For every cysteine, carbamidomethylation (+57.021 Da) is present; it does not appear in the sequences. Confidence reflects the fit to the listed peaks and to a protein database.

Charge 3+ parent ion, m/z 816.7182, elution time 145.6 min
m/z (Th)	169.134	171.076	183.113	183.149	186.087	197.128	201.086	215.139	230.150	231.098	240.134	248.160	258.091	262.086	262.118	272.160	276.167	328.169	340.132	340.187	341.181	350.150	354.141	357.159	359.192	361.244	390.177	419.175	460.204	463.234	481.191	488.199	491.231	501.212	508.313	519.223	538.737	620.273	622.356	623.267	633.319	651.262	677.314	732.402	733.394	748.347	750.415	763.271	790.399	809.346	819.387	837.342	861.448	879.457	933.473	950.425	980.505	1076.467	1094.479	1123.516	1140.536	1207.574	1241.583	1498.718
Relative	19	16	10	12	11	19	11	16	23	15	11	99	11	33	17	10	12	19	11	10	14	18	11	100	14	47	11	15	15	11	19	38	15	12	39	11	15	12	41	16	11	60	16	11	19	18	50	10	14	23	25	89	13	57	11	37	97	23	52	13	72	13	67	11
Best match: CPVMYWLSGLTCTEQNFITK
Match confidence: near certain
Mods: only the fixed ones | Elemental formula: C109H166N26O32S3 | Theoretical neutral mass: 2447.1324 Da | Error: +0.2 ppm | Share of listed intensity explained: 85% | Backbone bonds with an ion: 16 of 19 | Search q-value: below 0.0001 | Observed mass: 2447.133 Da
Peak assignments: 169.134 int. PV-CO, 197.128 int. PV, 215.139 int. LT, 230.150 y2-H2O, 231.098 int. TE, 248.160 y2, 258.091 b2, 262.086 int. TC, 262.118 int. NF, 272.160 int. GLT, 328.169 int. PVM, 350.150 int. YW, 357.159 b3, 359.192 int. SGLT, 361.244 y3, 390.177 int. QNF, 460.204 a4, 463.234 int. YWL, 481.191 int. MYW, 488.199 b4, 491.231 int. PVMY, 508.313 y4, 519.223 int. EQNF, 622.356 y5, 623.267 a5, 651.262 b5, 677.314 int. PVMYW, 732.402 y6-H2O, 733.394 y6-NH3, 750.415 y6, 790.399 int. PVMYWL, 809.346 a6, 837.342 b6, 861.448 y7-H2O, 879.457 y7, 950.425 b7, 980.505 y8, 1076.467 b9-H2O, 1094.479 b9, 1123.516 y9-NH3, 1140.536 y9, 1207.574 b10, 1241.583 y10, 1498.718 y13

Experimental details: The sample analysed here came from Dicentrarchus labrax. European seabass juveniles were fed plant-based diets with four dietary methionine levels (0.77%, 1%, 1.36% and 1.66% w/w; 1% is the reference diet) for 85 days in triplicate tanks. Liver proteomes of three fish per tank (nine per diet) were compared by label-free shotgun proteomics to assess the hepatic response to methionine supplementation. Liver protein extracted in urea/thiourea/CHAPS, 2-D cleanup, SP3 preparation, Trypsin/LysC digestion; nanoLC on 50 cm C18 EASY-Spray column coupled to Q Exactive, positive DDA top-10 HCD; TOP3 precursor-intensity label-free quantification. The sample: material: liver; time: 85 days of feeding. Proteolysis was carried out with trypsin. The instrument used was Q Exactive.